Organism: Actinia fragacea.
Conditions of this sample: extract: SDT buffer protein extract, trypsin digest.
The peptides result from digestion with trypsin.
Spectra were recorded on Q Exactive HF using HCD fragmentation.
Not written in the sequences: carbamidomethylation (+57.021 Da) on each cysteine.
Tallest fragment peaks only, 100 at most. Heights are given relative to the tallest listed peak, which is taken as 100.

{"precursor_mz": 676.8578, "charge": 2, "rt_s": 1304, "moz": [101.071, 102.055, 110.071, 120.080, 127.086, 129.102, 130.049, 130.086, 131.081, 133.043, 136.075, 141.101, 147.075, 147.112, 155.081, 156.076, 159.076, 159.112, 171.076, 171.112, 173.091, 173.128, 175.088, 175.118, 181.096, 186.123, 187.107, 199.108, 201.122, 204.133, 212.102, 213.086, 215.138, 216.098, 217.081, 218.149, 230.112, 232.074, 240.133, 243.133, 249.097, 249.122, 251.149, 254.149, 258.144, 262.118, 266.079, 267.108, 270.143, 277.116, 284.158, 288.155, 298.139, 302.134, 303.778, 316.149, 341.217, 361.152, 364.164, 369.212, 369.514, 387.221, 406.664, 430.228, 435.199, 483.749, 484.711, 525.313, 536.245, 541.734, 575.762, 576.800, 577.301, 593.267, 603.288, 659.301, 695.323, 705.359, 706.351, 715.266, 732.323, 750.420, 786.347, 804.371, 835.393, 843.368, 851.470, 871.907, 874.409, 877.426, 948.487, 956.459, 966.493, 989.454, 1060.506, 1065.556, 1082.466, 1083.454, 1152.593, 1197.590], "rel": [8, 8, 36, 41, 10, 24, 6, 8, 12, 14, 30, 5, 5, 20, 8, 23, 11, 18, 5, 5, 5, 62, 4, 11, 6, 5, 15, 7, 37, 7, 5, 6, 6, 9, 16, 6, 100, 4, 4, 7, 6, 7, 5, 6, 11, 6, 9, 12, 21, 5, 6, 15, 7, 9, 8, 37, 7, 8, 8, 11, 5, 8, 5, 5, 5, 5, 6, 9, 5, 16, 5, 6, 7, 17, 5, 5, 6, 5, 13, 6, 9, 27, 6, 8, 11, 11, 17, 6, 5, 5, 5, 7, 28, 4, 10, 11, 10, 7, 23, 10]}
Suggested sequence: SLSVDTPQHLQK [firm, 99%]
Molecular formula: C58H97N17O20; Mass error: -6.3 ppm; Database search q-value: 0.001; Neutral mass: 1351.701 Da; Specificity: one end was not made by the enzyme
Fragment assignments: Q immonium at 101.071 | H immonium at 110.071 | y1-H2O at 129.102 | y1-NH3 at 130.086 | y1 at 147.112 | a2 at 173.128 | b2 at 201.122 | y2-NH3 at 258.144 | b3-H2O at 270.143 | b3 at 288.155 | int VDT-H2O at 298.139 | int SVD at 302.134 | int VDT at 316.149 | b4-H2O at 369.212 | b4 at 387.221 | y8++ at 483.749 | y4 at 525.313 | y10++ at 576.800 | y10++ iso1 at 577.301 | b6 at 603.288 | y6 at 750.420 | y7 at 851.470 | y8-H2O at 948.487 | y8 at 966.493 | y9 at 1065.556 | y10 at 1152.593